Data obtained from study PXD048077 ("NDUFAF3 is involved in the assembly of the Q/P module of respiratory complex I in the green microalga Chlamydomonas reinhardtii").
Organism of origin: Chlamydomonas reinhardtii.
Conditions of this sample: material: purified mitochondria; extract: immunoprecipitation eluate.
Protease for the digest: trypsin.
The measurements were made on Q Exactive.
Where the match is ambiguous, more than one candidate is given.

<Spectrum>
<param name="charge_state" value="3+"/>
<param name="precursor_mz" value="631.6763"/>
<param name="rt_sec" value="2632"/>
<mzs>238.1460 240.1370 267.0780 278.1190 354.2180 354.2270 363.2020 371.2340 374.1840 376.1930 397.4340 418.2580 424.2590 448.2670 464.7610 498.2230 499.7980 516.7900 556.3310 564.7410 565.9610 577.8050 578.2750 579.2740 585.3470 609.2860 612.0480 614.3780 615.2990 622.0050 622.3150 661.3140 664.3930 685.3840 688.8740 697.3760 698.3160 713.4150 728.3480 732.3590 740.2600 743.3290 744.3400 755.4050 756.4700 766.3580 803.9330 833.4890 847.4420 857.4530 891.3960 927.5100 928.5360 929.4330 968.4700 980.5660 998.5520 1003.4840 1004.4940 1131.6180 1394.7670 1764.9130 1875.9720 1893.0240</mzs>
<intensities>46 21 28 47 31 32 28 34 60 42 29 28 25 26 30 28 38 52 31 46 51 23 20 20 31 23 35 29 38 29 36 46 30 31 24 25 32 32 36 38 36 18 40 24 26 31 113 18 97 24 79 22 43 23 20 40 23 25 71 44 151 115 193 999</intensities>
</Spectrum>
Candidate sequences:
1. KASPDPEGLAPLLEGSRR (confidence 90%)
Molecular formula: C81H137N25O27 | Precursor mass error: -2.4 ppm | Matched intensity: 47% | Cleavages seen: 8 of 17 | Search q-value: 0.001 | From protein: Uncharacterized protein (CHLRE_16g695050v5, A0A2K3CS97) | Order taken from the database: P6-G8, A10-G15, S16-R18
Fragment annotation:
y3 418.2580
y9²⁺ 499.7980
y10²⁺ 556.3310
y13 1394.7670
y14²⁺ 755.4050
y15²⁺ 803.9330
y16²⁺ 847.4420
y17 1764.9130
y9-H2O 980.5660
y13-H2O²⁺ 688.8740
b6-NH3 579.2740
precursor 1893.0240